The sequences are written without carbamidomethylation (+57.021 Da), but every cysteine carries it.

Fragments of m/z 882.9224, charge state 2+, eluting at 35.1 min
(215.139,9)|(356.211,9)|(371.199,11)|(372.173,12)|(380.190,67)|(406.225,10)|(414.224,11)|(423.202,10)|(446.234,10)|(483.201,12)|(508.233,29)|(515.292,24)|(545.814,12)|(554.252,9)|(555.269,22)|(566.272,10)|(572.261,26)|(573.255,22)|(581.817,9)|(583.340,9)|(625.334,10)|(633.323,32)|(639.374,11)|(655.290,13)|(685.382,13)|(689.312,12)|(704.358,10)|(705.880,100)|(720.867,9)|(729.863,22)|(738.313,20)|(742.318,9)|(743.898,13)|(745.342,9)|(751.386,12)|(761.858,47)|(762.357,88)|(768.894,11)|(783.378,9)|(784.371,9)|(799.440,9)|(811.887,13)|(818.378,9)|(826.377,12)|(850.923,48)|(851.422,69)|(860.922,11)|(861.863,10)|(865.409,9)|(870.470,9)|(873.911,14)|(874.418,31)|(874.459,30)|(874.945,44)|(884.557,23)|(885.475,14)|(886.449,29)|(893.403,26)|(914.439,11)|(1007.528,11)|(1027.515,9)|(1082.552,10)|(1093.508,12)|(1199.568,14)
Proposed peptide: LEHWGDLYTNITM[+15.9949]R
ID confidence: almost certain
Theoretical neutral mass: 1763.8301 Da
Matched intensity: 32%
Backbone bonds with an ion: 8 of 13
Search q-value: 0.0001
Neutral mass: 1763.830 Da
Residues whose order the peaks leave open: G5-D6, T9-I11, T12-R14
Peak identities:
(215.139,9) <a2>|(356.211,9) <unassigned>|(371.199,11) <unassigned>|(372.173,12) <unassigned>|(380.190,67) <b3>|(406.225,10) <unassigned>|(414.224,11) <unassigned>|(423.202,10) <y3>|(446.234,10) <unassigned>|(483.201,12) <unassigned>|(508.233,29) <unassigned>|(515.292,24) <unassigned>|(545.814,12) <unassigned>|(554.252,9) <unassigned>|(555.269,22) <unassigned>|(566.272,10) <b4>|(572.261,26) <unassigned>|(573.255,22) <unassigned>|(581.817,9) <unassigned>|(583.340,9) <unassigned>|(625.334,10) <unassigned>|(633.323,32) <unassigned>|(639.374,11) <unassigned>|(655.290,13) <unassigned>|(685.382,13) <unassigned>|(689.312,12) <unassigned>|(704.358,10) <unassigned>|(705.880,100) <unassigned>|(720.867,9) <unassigned>|(729.863,22) <y12-CH4SO++>|(738.313,20) <b6>|(742.318,9) <unassigned>|(743.898,13) <unassigned>|(745.342,9) <unassigned>|(751.386,12) <y6>|(761.858,47) <y12++>|(762.357,88) <unassigned>|(768.894,11) <unassigned>|(783.378,9) <unassigned>|(784.371,9) <unassigned>|(799.440,9) <unassigned>|(811.887,13) <unassigned>|(818.378,9) <unassigned>|(826.377,12) <y13++>|(850.923,48) <parent-CH4SO++>|(851.422,69) <parent-CH4SO++ isotope>|(860.922,11) <unassigned>|(861.863,10) <unassigned>|(865.409,9) <unassigned>|(870.470,9) <unassigned>|(873.911,14) <parent-H2O++>|(874.418,31) <parent-NH3++>|(874.459,30) <unassigned>|(874.945,44) <unassigned>|(884.557,23) <unassigned>|(885.475,14) <unassigned>|(886.449,29) <unassigned>|(893.403,26) <unassigned>|(914.439,11) <y7>|(1007.528,11) <unassigned>|(1027.515,9) <y8>|(1082.552,10) <unassigned>|(1093.508,12) <unassigned>|(1199.568,14) <y10>

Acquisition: This one is from Flavobacterium sp. F52. The digesting enzyme was trypsin. These spectra were measured on Orbitrap Fusion.